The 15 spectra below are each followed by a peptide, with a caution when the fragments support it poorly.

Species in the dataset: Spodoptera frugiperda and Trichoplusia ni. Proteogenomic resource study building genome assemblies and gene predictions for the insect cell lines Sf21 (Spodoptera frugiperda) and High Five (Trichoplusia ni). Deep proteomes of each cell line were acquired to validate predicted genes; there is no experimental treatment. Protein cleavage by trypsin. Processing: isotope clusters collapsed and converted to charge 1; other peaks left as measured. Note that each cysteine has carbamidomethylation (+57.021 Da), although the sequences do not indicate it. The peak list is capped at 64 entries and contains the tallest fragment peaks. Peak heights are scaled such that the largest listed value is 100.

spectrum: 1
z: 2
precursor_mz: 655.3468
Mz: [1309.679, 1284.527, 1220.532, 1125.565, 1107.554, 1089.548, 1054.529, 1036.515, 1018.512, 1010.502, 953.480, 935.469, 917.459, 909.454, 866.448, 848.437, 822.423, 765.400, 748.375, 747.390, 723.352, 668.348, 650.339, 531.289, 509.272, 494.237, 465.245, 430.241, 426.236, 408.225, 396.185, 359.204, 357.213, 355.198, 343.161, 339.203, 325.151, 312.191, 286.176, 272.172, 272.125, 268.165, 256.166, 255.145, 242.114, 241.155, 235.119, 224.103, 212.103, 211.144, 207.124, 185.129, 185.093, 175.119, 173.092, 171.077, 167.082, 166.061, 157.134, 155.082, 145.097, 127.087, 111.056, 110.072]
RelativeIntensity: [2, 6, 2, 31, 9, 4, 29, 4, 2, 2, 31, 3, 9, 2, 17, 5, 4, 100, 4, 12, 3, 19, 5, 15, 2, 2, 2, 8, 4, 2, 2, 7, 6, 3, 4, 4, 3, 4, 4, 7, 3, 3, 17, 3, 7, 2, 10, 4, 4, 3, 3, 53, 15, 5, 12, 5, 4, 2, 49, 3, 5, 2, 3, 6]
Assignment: ALATSTPHTASPR (confidence 99%)
Elemental formula: C55H92N18O19
Matched intensity: 85%
Neutral mass: 1308.679 Da
Fragment assignments:
110.072  imm(H)
145.097  AT-CO internal
155.082  AT-H2O internal
157.134  a2
167.082  SP-H2O internal
173.092  AT internal
175.119  y1
185.093  SP internal
185.129  b2
207.124  PH-CO internal
235.119  PH internal
255.145  y2-NH3
256.166  b3
268.165  LAT-H2O internal
272.172  y2
286.176  LAT internal
339.203  b4-H2O
357.213  b4
359.204  y3
426.236  b5-H2O
430.241  y4
494.237  PHTAS internal
531.289  y5
650.339  y6-H2O
668.348  y6
747.390  y7-H2O
748.375  y7-NH3
765.400  y7
848.437  y8-H2O
866.448  y8
935.469  y9-H2O
953.480  y9
1036.515  y10-H2O
1054.529  y10
1107.554  y11-H2O
1125.565  y11
1309.679  p

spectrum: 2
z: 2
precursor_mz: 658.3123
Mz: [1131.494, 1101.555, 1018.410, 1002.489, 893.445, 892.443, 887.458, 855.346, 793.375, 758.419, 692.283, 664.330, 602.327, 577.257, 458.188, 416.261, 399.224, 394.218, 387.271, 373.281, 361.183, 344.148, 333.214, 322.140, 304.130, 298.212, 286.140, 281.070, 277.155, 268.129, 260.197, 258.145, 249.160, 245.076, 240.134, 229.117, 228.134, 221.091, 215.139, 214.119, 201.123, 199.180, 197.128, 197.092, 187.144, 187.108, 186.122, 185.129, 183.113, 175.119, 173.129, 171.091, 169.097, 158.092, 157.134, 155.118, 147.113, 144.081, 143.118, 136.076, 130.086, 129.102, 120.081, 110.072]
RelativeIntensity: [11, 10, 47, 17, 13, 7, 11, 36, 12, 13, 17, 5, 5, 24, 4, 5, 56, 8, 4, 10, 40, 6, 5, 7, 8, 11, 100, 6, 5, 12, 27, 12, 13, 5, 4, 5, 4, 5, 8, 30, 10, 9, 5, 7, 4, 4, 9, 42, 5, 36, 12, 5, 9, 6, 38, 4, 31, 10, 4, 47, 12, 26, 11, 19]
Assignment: ALIYYDTDGER (confidence 99%)
Elemental formula: C58H86N14O21
Matched intensity: 36%
Taxon: Spodoptera frugiperda
Neutral mass: 1314.610 Da
Fragment assignments:
136.076  imm(Y)
157.134  a2
158.092  y1-NH3
175.119  y1
185.129  b2
298.212  b3
361.183  y3
577.257  y5
692.283  y6
855.346  y7
1018.410  y8
1131.494  y9

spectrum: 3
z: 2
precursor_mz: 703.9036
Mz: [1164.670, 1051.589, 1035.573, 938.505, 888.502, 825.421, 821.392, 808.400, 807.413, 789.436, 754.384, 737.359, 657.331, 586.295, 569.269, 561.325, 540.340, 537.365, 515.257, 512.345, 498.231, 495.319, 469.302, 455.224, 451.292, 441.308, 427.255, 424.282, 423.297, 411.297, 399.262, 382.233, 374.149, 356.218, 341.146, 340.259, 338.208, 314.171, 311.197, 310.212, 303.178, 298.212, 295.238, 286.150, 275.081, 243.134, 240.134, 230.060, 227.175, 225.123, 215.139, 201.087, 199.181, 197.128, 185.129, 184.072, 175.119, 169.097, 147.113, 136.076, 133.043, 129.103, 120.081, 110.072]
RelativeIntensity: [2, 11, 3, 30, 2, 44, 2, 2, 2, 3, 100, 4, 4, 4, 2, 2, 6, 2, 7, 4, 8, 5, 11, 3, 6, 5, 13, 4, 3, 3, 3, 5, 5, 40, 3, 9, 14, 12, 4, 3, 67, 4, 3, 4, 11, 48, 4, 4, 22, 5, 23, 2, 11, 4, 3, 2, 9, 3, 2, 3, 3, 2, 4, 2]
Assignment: ELLLLAPAAPDQR (confidence 99%)
Elemental formula: C63H107N17O19
Matched intensity: 80%
Taxon: Spodoptera frugiperda
Neutral mass: 1405.793 Da
Fragment assignments:
169.097  AP internal
175.119  y1
185.129  LA internal
199.181  LL-CO internal
215.139  a2
225.123  b2-H2O
227.175  LL internal
240.134  APA internal
243.134  b2
286.150  y2-NH3
298.212  LLA internal
303.178  y2
338.208  b3-H2O
340.259  LLL internal
341.146  PDQ internal
356.218  b3
411.297  LLLA internal
441.308  a4
451.292  b4-H2O
469.302  b4
498.231  y4-NH3
515.257  y4
569.269  y5-NH3
586.295  y5
657.331  y6
737.359  y7-NH3
754.384  y7
807.413  y8-H2O
808.400  y8-NH3
825.421  y8
938.505  y9
1051.589  y10
1164.670  y11

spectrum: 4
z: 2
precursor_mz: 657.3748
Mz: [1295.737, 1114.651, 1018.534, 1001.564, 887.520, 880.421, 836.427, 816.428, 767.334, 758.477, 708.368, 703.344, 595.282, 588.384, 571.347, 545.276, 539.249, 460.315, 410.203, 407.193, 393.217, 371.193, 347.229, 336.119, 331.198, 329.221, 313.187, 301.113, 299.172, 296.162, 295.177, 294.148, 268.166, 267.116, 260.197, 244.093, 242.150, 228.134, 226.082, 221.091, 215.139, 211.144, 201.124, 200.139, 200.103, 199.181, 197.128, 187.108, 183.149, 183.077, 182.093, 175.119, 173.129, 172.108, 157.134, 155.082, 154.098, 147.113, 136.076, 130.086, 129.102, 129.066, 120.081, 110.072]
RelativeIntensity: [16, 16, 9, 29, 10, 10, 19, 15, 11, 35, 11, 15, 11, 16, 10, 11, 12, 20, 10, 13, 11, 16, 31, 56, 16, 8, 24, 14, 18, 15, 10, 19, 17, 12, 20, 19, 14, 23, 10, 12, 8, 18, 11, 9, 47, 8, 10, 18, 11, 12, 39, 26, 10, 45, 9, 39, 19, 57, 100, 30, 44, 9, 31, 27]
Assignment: QAINEGIQLSIK (confidence 99%)
Elemental formula: C57H100N16O19
Matched intensity: 53%
Neutral mass: 1312.735 Da
Fragment assignments:
129.102  y1-H2O
130.086  y1-NH3
147.113  y1
172.108  a2
173.129  LS-CO internal
182.093  b2-H2O
183.077  b2-NH3
200.103  b2
200.139  IN-CO internal
201.124  LS internal
226.082  NE-H2O internal
228.134  IN internal
242.150  IQ internal
244.093  NE internal
260.197  y2
295.177  b3-H2O
296.162  b3-NH3
299.172  AIN internal
301.113  NEG internal
313.187  b3
329.221  y3-H2O
347.229  y3
410.203  b4-NH3
460.315  y4
539.249  b5-NH3
571.347  y5-NH3
595.282  b6-H2O
708.368  b7-H2O
758.477  y7
836.427  b8-H2O
887.520  y8
1001.564  y9
1114.651  y10

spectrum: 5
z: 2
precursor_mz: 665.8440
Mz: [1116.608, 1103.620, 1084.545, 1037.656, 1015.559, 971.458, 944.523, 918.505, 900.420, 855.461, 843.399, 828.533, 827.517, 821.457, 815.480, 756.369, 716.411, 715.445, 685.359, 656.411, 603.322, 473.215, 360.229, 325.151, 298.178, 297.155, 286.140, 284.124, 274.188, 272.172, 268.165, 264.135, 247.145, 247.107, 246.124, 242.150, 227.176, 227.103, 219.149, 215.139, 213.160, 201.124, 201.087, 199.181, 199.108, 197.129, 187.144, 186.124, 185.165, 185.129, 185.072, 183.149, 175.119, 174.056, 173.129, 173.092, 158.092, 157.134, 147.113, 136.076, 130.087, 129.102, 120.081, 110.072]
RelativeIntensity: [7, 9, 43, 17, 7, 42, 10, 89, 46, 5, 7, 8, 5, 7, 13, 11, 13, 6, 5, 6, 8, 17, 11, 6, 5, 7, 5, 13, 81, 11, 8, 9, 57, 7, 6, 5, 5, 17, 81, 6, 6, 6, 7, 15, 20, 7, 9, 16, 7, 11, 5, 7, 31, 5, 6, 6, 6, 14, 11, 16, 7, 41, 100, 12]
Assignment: FVLAGSGYFDVR (confidence 99%)
Elemental formula: C63H91N15O17
Matched intensity: 53%
Neutral mass: 1329.673 Da
Fragment assignments:
120.081  imm(F)
136.076  imm(Y)
157.134  LA-CO internal
158.092  y1-NH3
175.119  y1
185.129  LA internal
185.165  VL-CO internal
213.160  VL internal
219.149  a2
242.150  LAG internal
247.145  b2
274.188  y2
360.229  b3
756.369  y6
843.399  y7
900.420  y8
971.458  y9
1084.545  y10

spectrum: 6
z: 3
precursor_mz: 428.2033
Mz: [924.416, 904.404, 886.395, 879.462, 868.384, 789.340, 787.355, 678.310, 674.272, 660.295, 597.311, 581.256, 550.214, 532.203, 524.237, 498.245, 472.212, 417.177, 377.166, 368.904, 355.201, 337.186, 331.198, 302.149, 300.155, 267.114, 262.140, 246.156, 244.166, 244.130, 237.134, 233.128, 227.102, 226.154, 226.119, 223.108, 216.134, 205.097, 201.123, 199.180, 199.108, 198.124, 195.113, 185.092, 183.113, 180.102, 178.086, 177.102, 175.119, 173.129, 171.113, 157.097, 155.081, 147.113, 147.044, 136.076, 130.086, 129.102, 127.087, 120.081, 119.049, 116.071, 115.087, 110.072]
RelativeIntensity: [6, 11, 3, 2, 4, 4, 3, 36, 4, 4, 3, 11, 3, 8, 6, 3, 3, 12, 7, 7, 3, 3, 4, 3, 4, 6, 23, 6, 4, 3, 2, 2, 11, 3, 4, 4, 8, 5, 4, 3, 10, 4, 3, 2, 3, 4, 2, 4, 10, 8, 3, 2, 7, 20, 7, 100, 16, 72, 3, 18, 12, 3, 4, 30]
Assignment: YSKPEPGFDDK (confidence 99%)
Elemental formula: C58H83N13O20
Matched intensity: 70%
Taxon: Spodoptera frugiperda
Neutral mass: 1281.588 Da
Fragment assignments:
120.081  imm(F)
127.087  PG-CO internal
129.102  y1-H2O
130.086  y1-NH3
136.076  imm(Y)
147.113  y1
155.081  PG internal
177.102  GF-CO internal
198.124  SK-H2O internal
199.108  PE-CO internal
205.097  GF internal
216.134  SK internal
223.108  a2
226.154  KP internal
227.102  PE internal
244.130  y2-H2O
262.140  y2
302.149  PGF internal
377.166  y3
417.177  PGFD internal
524.237  y4
532.203  PGFDD internal
581.256  y5
660.295  y6-H2O
678.310  y6
789.340  y7-H2O
886.395  y8-H2O
904.404  y8

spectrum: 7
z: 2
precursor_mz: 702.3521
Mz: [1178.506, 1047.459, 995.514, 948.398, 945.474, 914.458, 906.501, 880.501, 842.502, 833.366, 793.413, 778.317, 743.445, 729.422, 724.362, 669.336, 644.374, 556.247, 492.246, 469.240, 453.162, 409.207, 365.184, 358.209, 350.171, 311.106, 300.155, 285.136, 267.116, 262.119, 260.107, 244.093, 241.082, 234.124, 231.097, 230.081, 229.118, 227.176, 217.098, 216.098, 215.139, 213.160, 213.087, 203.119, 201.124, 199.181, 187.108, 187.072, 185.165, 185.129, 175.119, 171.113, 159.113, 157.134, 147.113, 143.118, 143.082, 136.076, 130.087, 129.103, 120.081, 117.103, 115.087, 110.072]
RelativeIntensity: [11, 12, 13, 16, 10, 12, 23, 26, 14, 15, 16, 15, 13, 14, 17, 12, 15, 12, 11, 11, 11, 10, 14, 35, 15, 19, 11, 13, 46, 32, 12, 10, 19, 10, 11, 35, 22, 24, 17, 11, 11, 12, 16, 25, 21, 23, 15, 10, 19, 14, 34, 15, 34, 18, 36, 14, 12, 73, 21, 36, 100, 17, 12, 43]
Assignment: FNFGTITNNTFK (confidence 90%)
Elemental formula: C65H94N16O19
Matched intensity: 21%
Taxon: Spodoptera frugiperda
Neutral mass: 1402.690 Da
Fragment assignments:
120.081  imm(F)
129.103  y1-H2O
130.087  y1-NH3
147.113  y1
234.124  a2
262.119  b2
492.246  y4-NH3
724.362  y6
995.514  y9

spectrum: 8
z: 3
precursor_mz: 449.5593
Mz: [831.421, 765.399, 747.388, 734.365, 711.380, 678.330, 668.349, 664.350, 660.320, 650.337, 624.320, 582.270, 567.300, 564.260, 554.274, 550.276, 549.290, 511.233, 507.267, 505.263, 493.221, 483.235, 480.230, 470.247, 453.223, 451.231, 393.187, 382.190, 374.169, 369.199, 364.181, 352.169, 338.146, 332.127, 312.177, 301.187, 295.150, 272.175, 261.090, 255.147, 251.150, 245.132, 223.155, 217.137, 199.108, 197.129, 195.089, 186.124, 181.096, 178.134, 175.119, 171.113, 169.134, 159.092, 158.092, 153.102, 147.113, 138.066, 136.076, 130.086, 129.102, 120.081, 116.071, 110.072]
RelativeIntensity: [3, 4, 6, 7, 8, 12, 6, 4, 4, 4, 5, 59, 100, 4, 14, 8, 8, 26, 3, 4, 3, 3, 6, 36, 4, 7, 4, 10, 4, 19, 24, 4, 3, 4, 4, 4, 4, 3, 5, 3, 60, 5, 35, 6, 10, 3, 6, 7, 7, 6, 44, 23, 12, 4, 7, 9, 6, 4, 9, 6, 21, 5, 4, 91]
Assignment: HLMEAPTPTGHR (confidence 99%)
Elemental formula: C57H91N19O17S
Matched intensity: 79%
Neutral mass: 1345.656 Da
Fragment assignments:
110.072  imm(H)
158.092  y1-NH3
171.113  PT-CO internal
175.119  y1
181.096  PT-H2O internal
195.089  GH internal
199.108  PT internal
217.137  LM-CO internal
223.155  a2
245.132  LM internal
251.150  b2
261.090  ME internal
295.150  y2-NH3
312.177  y2
332.127  MEA internal
352.169  y3-NH3
364.181  b3-H2O
369.199  y3
382.190  b3
393.187  PTGH internal
453.223  y4-NH3
470.247  y4
483.235  a4
493.221  b4-H2O
511.233  b4
549.290  y5-H2O
550.276  y5-NH3
554.274  a5
564.260  b5-H2O
567.300  y5
582.270  b5
650.337  y6-H2O
668.349  y6
747.388  y7-H2O
765.399  y7

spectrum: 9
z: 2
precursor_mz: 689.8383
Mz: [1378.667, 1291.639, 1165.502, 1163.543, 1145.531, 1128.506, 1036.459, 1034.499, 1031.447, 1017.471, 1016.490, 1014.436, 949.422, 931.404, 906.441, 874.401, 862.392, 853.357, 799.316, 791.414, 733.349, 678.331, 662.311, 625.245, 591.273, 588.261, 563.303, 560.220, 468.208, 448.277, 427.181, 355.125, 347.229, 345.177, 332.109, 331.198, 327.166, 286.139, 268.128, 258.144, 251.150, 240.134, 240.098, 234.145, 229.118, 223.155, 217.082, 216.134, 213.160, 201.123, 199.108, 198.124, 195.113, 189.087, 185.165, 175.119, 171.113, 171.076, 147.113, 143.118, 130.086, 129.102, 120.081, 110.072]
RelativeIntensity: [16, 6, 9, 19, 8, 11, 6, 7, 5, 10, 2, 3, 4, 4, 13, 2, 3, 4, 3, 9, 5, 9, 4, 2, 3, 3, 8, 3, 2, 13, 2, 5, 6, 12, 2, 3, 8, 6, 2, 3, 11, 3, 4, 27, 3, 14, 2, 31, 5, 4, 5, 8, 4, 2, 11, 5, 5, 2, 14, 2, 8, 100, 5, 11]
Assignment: SKEQDLDDTLSK (confidence 99%)
Elemental formula: C56H95N15O25
Matched intensity: 71%
Neutral mass: 1377.662 Da
Fragment assignments:
129.102  y1-H2O
130.086  y1-NH3
147.113  y1
189.087  DT-CO internal
198.124  b2-H2O
199.108  b2-NH3
201.123  LS internal
216.134  b2
217.082  DT internal
229.118  DL internal
234.145  y2
240.134  KE-H2O internal
258.144  KE internal
327.166  b3-H2O
332.109  DDT internal
345.177  b3
347.229  y3
448.277  y4
563.303  y5
588.261  b5
678.331  y6
791.414  y7
906.441  y8
931.404  b8
1014.436  b9-H2O
1016.490  y9-H2O
1017.471  y9-NH3
1034.499  y9
1128.506  b10-NH3
1145.531  b10
1163.543  y10
1291.639  y11
1378.667  p

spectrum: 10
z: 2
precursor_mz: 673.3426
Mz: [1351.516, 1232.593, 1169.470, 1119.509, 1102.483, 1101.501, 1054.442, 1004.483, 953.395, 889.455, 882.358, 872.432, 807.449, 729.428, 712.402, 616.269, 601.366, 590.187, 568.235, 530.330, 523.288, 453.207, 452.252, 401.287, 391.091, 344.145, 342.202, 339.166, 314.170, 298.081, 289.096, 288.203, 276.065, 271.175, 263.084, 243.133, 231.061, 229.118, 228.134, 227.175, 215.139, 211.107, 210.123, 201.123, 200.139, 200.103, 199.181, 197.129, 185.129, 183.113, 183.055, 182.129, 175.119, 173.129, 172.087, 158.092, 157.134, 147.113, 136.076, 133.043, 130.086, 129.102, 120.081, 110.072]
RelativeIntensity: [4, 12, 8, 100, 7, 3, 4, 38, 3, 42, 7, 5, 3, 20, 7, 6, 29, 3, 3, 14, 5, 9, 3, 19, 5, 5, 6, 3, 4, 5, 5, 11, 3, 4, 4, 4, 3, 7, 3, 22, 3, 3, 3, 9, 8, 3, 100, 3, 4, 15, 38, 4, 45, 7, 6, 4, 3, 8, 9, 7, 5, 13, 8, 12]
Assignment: LLDDCQAELIR (confidence 99%)
Elemental formula: C56H96N16O20S
Matched intensity: 71%
Taxon: Spodoptera frugiperda
Neutral mass: 1344.671 Da
Fragment assignments:
133.043  imm(C(cam))
158.092  y1-NH3
175.119  y1
199.181  a2
200.103  QA internal
201.123  LD-CO internal
215.139  EL-CO internal
227.175  b2
229.118  LD internal
231.061  DD internal
243.133  EL internal
271.175  y2-NH3
276.065  DC internal
288.203  y2
289.096  CQ internal
314.170  AEL internal
342.202  b3
344.145  LDD internal
391.091  DDC internal
401.287  y3
530.330  y4
601.366  y5
712.402  y6-NH3
729.428  y6
872.432  y7-NH3
889.455  y7
1004.483  y8
1101.501  y9-H2O
1102.483  y9-NH3
1119.509  y9
1232.593  y10

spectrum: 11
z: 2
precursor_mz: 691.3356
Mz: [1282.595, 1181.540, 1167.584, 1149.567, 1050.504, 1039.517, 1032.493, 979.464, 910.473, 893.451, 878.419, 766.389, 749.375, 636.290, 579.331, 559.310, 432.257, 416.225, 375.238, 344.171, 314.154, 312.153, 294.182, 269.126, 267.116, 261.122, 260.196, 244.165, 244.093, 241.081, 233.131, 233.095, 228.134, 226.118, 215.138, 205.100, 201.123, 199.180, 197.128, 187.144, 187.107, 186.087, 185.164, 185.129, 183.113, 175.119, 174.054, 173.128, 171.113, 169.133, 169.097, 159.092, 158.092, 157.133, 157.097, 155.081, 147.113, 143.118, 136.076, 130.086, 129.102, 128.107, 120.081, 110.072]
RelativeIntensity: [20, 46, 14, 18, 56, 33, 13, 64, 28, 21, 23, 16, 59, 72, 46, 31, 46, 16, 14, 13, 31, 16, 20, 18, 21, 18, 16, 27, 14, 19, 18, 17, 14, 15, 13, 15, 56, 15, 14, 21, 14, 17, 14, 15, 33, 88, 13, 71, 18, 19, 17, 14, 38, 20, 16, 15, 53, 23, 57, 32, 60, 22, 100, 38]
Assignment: VTMATELGSMWR (confidence 99%)
Elemental formula: C59H96N16O18S2
Matched intensity: 37%
Neutral mass: 1380.657 Da
Fragment assignments:
158.092  y1-NH3
159.092  imm(W)
173.128  a2
175.119  y1
183.113  b2-H2O
201.123  b2
314.154  b3-H2O
344.171  y2-NH3
636.290  y5
749.375  y6
878.419  y7
979.464  y8
1032.493  y9-H2O
1050.504  y9
1181.540  y10
1282.595  y11

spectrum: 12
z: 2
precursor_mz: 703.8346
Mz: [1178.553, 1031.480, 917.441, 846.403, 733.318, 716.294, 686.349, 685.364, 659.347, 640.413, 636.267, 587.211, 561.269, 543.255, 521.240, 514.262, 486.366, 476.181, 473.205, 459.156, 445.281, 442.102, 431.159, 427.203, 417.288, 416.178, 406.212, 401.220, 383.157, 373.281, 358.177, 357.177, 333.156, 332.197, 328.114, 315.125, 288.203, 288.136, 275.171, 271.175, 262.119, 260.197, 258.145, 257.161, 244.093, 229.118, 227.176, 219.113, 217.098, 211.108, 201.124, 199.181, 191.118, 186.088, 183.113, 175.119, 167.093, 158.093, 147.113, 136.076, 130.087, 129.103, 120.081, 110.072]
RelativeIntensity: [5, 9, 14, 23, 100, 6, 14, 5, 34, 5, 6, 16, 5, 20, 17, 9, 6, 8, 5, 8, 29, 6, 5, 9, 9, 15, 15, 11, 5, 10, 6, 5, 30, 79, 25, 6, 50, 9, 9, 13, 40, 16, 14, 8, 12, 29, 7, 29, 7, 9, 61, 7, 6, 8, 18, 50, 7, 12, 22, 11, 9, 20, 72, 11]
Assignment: EVFNALPDDMQK (confidence 99%)
Elemental formula: C61H95N15O21S
Matched intensity: 49%
Neutral mass: 1405.655 Da
Fragment assignments:
120.081  imm(F)
129.103  y1-H2O
130.087  y1-NH3
147.113  y1
201.124  a2
211.108  b2-H2O
229.118  b2
257.161  y2-H2O
258.145  y2-NH3
275.171  y2
328.114  PDD internal
333.156  FNA internal
358.177  b3-H2O
406.212  y3
459.156  PDDM internal
473.205  b4-NH3
521.240  y4
543.255  b5-H2O
561.269  b5
587.211  PDDMQ internal
636.267  y5
716.294  y6-NH3
733.318  y6
846.403  y7
917.441  y8
1031.480  y9
1178.553  y10

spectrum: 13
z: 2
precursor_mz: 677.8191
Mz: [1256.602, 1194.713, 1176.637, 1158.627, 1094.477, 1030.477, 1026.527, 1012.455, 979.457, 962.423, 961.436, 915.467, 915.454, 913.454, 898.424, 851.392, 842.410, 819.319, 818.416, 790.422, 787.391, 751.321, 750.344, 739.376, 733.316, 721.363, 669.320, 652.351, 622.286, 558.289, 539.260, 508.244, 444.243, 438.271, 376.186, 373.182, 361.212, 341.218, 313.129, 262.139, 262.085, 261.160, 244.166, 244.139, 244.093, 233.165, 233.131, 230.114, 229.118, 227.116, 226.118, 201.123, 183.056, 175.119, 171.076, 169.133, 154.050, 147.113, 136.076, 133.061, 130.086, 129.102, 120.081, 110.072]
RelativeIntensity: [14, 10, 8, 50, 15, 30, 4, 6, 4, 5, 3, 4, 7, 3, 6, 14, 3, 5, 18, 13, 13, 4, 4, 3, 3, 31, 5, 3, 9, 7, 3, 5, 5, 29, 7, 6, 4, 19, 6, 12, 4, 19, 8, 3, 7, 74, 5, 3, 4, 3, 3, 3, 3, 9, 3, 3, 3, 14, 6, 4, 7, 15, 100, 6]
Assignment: FLDQTQNM(+15.99)VDK (confidence 99%)
Elemental formula: C57H91N15O21S
Matched intensity: 56%
Neutral mass: 1353.624 Da
Fragment assignments:
120.081  imm(F)
129.102  y1-H2O
130.086  y1-NH3
147.113  y1
201.123  LD-CO internal
229.118  LD internal
230.114  QT internal
233.165  a2
244.093  DQ internal
261.160  b2
262.085  NM(+15.99) internal
262.139  y2
361.212  y3
376.186  b3
444.243  y4-CH4SO
508.244  y4
558.289  y5-CH4SO
622.286  y5
733.316  y6-NH3
750.344  y6
787.391  y7-CH4SO
851.392  y7
915.454  y8-CH4SO
961.436  y8-H2O
962.423  y8-NH3
979.457  y8
1030.477  y9-CH4SO
1094.477  y9

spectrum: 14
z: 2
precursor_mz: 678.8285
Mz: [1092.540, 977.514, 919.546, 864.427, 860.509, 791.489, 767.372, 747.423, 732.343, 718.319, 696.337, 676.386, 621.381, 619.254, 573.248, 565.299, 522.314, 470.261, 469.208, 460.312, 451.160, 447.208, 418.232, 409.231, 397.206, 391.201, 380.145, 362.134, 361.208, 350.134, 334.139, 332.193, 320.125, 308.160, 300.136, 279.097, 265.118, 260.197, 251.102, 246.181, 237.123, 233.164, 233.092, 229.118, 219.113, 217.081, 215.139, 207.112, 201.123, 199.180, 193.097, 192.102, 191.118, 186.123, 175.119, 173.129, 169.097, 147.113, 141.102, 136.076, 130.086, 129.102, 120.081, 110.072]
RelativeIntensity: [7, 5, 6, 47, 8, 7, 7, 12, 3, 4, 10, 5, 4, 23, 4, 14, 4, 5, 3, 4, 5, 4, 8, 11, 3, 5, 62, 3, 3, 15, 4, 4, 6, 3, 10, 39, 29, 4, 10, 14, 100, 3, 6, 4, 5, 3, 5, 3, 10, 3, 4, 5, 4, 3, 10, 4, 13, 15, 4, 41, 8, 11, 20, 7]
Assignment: TYDLPAMFGDVK (confidence 99%)
Elemental formula: C62H93N13O19S
Matched intensity: 74%
Neutral mass: 1355.642 Da
Fragment assignments:
120.081  imm(F)
129.102  y1-H2O
130.086  y1-NH3
136.076  imm(Y)
141.102  PA-CO internal
147.113  y1
169.097  PA internal
201.123  DL-CO internal
229.118  DL internal
237.123  a2
246.181  y2
251.102  YD-CO internal
265.118  b2
279.097  YD internal
300.136  PAM internal
320.125  FGD internal
361.208  y3
362.134  b3-H2O
380.145  b3
397.206  DLPA internal
418.232  y4
447.208  PAMF internal
565.299  y5
619.254  PAMFGD internal
696.337  y6
767.372  y7
864.427  y8
977.514  y9
1092.540  y10

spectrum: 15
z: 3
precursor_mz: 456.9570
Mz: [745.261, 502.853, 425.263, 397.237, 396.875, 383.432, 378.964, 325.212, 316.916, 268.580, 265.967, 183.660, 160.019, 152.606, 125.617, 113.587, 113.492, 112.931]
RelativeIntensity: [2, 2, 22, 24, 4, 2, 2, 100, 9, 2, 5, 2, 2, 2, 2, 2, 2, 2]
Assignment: VISPSLLDIKKR (confidence 60%)
Neutral mass: 1367.849 Da
Fragment assignments:
397.237  b4